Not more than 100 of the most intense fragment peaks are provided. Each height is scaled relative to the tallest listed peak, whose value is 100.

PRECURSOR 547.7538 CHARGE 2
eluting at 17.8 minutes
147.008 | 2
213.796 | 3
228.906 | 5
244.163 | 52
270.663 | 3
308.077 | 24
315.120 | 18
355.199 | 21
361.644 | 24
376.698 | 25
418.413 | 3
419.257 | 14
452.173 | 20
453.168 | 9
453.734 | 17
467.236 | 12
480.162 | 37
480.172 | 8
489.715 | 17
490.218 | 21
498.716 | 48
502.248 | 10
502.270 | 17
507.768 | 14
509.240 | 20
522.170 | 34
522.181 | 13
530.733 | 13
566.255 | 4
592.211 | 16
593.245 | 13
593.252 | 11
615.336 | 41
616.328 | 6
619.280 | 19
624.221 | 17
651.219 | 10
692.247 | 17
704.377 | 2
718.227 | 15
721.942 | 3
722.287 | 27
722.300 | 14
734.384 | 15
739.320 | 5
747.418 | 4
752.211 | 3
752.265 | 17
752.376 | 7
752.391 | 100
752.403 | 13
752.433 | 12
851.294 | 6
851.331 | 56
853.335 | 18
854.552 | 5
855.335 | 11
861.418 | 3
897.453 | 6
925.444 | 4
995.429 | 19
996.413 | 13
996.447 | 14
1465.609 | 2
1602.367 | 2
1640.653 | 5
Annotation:
- 244.163: y2
- 355.199: y3-H2O
- 361.644: b5^2
- 376.698: y6^2
- 480.162: b3
- 502.248: y4
- 593.245: b4
- 615.336: y5
- 722.287: b5
- 734.384: y6-H2O
- 752.391: y6
- 851.331: b6
Best match: VY[Phospho]HLEEPK
Certainty: confident
PTMs: phosphorylation on Y2 | Molecular formula: C47H72N11O17P | Matched intensity: 40% | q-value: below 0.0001 | From protein: Ribosomal oxygenase 1 (RIOX1, Q9H6W3) | Organism: Homo sapiens | Neutral mass: 1093.493 Da | Order not shown by the fragments: V1-Y2, P7-K8

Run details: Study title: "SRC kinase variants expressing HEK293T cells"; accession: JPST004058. The sample was taken from Homo sapiens. Experimental condition: strain: HEK293T; material: cell lysate; extract: TiO2 phosphopeptide enrichment. Protein cleavage by trypsin.